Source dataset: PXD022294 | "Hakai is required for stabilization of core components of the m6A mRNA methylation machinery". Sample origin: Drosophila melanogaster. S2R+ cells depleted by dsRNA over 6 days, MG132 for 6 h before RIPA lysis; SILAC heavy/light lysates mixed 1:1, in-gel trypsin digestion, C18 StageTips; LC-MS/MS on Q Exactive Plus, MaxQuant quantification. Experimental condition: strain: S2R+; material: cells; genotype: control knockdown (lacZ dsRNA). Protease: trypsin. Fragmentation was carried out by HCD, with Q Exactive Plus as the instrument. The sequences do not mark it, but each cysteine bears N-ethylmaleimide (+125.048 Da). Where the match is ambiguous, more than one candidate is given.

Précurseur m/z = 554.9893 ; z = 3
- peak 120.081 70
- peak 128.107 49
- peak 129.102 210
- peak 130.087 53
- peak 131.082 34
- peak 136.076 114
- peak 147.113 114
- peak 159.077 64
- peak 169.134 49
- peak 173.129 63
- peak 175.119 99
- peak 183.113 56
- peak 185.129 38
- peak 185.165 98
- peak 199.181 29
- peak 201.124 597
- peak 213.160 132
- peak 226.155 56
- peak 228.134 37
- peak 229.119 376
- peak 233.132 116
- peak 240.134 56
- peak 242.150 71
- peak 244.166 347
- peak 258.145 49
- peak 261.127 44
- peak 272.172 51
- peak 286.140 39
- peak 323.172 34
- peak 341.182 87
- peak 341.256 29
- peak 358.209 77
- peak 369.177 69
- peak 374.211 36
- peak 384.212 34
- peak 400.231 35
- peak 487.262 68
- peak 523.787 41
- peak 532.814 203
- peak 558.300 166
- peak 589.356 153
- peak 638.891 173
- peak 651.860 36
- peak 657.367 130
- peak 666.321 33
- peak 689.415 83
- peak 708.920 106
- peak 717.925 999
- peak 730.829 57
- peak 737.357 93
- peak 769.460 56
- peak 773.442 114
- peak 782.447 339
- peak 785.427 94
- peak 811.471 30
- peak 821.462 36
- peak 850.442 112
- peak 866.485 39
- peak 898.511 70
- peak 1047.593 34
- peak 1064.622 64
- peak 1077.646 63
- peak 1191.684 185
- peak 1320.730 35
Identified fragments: 129.102 -> y1-H2O, 130.087 -> y1-NH3, 131.082 -> internal-GT-CO, 147.113 -> y1, 159.077 -> internal-GT, 185.165 -> internal-VI-CO, 201.124 -> a2, 213.160 -> internal-VI, 226.155 -> y2-H2O, 228.134 -> internal-IN, 229.119 -> b2, 240.134 -> internal-PAA, 244.166 -> y2, 258.145 -> a3, 286.140 -> b3, 341.182 -> y3-NH3, 358.209 -> y3, 369.177 -> b4-H2O, 532.814 -> y10 2+, 589.356 -> y11 2+, 638.891 -> y12 2+, 689.415 -> y13 2+, 708.920 -> y14-H2O 2+, 717.925 -> y14 2+, 773.442 -> y15-H2O 2+, 782.447 -> y15 2+, 811.471 -> y8, 1047.593 -> y10-NH3, 1064.622 -> y10
Likeliest peptide: VEGTVIPRPAATINPK 0.99
Mods: none
Molecular formula: C74H127N21O22
Theoretical neutral mass: 1661.9465 Da
Intensity explained: 67%
From protein: Aspartyl-tRNA synthetase, mitochondrial, isoform D (AspRS-m, M9PDL2)
Protein positions: 529-544
Taxon: Drosophila melanogaster
Order taken from the database: P7-R8, P9-I13